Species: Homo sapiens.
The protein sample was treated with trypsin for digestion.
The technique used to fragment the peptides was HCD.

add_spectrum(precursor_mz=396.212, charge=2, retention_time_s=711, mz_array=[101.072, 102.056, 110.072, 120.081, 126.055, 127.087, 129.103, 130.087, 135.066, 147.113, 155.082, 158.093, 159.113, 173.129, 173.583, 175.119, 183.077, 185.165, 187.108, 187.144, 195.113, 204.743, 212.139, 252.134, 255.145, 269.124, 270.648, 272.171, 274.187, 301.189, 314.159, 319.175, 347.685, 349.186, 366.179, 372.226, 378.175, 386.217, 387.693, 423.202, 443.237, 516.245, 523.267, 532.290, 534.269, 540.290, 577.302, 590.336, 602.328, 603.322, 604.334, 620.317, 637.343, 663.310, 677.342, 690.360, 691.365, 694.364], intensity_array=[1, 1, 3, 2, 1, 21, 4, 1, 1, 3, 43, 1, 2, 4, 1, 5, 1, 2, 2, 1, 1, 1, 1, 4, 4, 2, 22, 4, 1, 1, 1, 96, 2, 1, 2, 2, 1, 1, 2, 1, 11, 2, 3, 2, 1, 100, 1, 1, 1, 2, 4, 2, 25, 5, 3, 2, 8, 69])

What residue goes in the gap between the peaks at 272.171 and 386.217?
The residue mass of asparagine (N) is 114.043, which matches the gap of 114.046.

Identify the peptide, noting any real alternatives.
PGPPGNPR
Match confidence: 90%

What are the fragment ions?
175.119 y1; 272.171 y2; 386.217 y3; 443.237 y4; 540.290 y5; 270.648 y5(2+); 637.343 y6; 319.175 y6(2+); 694.364 y7; 347.685 y7(2+); 155.082 b2; 252.134 b3; 349.186 b4; 158.093 y1-NH3; 255.145 y2-NH3; 523.267 y5-NH3; 620.317 y6-NH3; 677.342 y7-NH3; 127.087 a2; 195.113 internal-PP; 269.124 internal-PGN; 366.179 internal-PPGN